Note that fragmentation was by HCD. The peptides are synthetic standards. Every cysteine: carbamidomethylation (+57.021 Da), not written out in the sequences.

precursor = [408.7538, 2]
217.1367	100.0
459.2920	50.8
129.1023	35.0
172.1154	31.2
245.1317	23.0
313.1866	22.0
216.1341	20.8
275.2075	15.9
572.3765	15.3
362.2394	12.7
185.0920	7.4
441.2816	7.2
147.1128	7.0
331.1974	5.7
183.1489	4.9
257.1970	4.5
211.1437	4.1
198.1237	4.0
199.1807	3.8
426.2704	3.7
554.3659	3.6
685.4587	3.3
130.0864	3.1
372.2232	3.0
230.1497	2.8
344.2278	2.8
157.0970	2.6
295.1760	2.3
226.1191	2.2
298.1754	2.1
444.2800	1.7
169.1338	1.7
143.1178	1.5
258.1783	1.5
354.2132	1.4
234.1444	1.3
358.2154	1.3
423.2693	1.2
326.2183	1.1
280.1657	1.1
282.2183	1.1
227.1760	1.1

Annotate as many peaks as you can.
y1 +K at 147.1128 | y2 +K at 275.2075 | y3 +S at 362.2394 | y4 +P at 459.2920 | y4^2+ at 230.1497 | y5 +L at 572.3765 | y6 +L at 685.4587 | b2 +ML at 245.1317 | b3 +L at 358.2154 | y1-18 at 129.1023 | y1-17 at 130.0864 | y2-18 at 257.1970 | y2-17 at 258.1783 | y3-18 at 344.2278 | y4-18 at 441.2816 | y5-18 at 554.3659 | a2 at 217.1367 | int. PS-28 at 157.0970 | int. LP-28 at 183.1489 | int. PS at 185.0920 | int. SK-18 at 198.1237 | int. LL-28 at 199.1807 | int. LP at 211.1437 | int. SK at 216.1341 | int. LL at 227.1760 | int. LPS-18 at 280.1657 | int. PSK-18 at 295.1760 | int. LPS at 298.1754 | int. PSK at 313.1866 | int. LPSK at 426.2704

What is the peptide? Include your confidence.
{"MLLPSKK": "99%"}

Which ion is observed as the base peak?
Assignment for m/z 217.1367: a2, i.e. the first 2 residues (ML), charge 1+, minus CO.

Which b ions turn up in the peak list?
b2 and b3.

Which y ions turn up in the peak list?
y1, y2, y3, y4, y5 and y6.